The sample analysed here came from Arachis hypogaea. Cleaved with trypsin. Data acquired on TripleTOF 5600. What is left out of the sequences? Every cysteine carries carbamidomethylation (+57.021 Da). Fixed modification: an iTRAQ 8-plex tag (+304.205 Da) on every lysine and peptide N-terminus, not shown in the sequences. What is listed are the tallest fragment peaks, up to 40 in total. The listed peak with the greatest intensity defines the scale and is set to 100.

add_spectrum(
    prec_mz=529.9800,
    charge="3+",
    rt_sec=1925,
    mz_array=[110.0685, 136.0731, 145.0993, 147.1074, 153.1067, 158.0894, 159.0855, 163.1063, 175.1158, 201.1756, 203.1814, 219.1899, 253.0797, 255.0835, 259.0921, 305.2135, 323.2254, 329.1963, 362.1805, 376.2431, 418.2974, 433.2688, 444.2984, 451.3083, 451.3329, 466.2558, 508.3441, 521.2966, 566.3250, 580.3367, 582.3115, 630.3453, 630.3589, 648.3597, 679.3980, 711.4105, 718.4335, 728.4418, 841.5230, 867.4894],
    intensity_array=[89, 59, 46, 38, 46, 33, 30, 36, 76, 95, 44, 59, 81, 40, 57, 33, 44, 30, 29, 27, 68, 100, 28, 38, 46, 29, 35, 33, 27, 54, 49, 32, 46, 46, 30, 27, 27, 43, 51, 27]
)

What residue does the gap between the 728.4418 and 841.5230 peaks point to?
The spacing of 113.0812 matches leucine or isoleucine (L/I), whose residue mass is 113.0841.

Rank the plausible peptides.
QQSVIQQLIAR (0.99)

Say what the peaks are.
m/z 175.1158: y1
m/z 728.4418: y6
m/z 841.5230: y7
m/z 433.2688: b1
m/z 648.3597: b3
m/z 158.0894: y1-NH3
m/z 711.4105: y6-NH3
m/z 630.3453: b3-H2O
m/z 305.2135: tag ion

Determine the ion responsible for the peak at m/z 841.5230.
You are looking at y7 at m/z 841.5230, which corresponds to the last 7 residues (IQQLIAR), charge 1+.